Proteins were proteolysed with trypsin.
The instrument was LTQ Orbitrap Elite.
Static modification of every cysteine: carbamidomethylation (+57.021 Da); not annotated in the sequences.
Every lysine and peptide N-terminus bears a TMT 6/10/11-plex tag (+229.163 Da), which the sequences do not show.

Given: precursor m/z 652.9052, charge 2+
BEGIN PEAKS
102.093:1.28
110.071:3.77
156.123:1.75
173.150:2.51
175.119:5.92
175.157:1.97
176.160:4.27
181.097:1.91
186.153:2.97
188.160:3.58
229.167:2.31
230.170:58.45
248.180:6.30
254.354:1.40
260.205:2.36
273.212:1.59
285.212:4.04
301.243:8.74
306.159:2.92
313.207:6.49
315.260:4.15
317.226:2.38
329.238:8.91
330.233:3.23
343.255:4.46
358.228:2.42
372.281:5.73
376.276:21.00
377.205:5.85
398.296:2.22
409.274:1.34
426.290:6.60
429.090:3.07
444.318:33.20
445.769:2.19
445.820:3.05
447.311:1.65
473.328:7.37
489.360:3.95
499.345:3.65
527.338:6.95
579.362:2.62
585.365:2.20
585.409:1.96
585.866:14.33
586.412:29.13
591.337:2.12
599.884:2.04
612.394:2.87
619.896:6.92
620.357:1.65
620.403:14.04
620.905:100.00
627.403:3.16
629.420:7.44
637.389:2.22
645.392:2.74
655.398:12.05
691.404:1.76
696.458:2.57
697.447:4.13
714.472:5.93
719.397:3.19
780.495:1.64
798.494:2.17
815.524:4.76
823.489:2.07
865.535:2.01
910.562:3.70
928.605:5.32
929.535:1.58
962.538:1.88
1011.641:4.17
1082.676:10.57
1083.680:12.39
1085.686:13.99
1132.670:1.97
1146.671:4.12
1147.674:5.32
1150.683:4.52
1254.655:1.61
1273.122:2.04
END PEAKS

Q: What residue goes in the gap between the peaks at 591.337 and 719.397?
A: Subtraction gives 128.060, which matches the residue mass of glutamine (Q) (128.059).

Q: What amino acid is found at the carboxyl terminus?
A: K, lysine.

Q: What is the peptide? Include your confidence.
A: M[+15.9949]LTQPLK [0.99]

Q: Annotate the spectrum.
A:
| m/z | ion |
|---|---|
| 376.276 | y1 |
| 489.360 | y2 |
| 586.412 | y3 |
| 714.472 | y4 |
| 815.524 | y5 |
| 928.605 | y6 |
| 377.205 | b1 |
| 591.337 | b3 |
| 719.397 | b4 |
| 929.535 | b6 |
| 696.458 | y4-H2O |
| 697.447 | y4-NH3 |
| 798.494 | y5-NH3 |
| 426.290 | b2-CH4SO |
| 527.338 | b3-CH4SO |
| 655.398 | b4-CH4SO |
| 865.535 | b6-CH4SO |
| 691.404 | a4 |
| 620.905 | prec-CH4SO++ |
| 230.170 | cleaved tag |

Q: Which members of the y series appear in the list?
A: y1, y2, y3, y4, y5 and y6.

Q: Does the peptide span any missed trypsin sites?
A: No site was missed.

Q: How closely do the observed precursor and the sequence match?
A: We calculate m/z 652.9042, so the error is +1.5 ppm.